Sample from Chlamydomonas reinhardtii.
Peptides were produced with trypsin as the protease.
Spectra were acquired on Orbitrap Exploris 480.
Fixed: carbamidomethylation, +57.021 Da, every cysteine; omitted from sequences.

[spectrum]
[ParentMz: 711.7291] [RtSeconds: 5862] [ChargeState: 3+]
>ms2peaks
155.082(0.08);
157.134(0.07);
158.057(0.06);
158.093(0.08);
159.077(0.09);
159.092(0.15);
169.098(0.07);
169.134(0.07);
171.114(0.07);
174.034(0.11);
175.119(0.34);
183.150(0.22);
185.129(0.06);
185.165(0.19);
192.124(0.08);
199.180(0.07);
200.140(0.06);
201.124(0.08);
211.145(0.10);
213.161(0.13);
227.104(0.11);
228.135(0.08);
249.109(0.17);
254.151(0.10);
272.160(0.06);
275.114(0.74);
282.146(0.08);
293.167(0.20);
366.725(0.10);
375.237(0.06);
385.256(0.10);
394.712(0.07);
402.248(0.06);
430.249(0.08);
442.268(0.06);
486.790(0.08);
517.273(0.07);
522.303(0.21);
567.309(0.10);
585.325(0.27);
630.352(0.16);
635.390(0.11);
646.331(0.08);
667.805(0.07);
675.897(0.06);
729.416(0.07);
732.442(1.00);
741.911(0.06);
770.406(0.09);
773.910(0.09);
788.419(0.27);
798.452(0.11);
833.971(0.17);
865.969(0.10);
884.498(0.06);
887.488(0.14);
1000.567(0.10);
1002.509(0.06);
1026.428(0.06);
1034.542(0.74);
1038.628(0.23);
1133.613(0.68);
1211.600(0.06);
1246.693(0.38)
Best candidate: no confident match